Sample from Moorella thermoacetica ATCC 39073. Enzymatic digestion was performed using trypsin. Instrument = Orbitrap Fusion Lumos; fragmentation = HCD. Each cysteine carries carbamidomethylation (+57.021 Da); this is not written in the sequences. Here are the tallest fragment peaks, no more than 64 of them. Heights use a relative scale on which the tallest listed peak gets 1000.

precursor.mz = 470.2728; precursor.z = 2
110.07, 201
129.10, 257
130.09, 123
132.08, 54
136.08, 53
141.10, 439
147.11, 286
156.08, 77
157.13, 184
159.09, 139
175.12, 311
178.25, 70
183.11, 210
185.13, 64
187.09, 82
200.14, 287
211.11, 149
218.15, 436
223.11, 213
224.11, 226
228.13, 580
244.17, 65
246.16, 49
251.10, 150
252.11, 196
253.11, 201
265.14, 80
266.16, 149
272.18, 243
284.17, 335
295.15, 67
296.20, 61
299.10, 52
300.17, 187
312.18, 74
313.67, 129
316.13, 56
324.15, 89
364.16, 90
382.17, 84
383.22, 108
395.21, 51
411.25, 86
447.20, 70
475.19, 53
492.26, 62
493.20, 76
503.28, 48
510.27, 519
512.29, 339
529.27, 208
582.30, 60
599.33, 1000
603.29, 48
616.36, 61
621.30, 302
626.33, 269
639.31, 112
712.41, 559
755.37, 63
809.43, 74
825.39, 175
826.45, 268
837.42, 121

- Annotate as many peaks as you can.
  175.12 is y1+, 312.18 is y2+, 411.25 is y3+, 512.29 is y4+, 599.33 is y5+, 300.17 is y5++, 712.41 is y6+, 826.45 is y7+, 228.13 is b2+, 383.22 is b7++, 295.15 is y2-NH3+, 582.30 is y5-NH3+, 809.43 is y7-NH3+, 211.11 is b2-NH3+, 200.14 is a2+, 110.07 is imm. H

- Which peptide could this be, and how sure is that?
  LNISTVHR [high, 99%]

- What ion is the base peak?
  For m/z 599.33, the assignment is y5+: the last 5 residues (STVHR), charge 1+.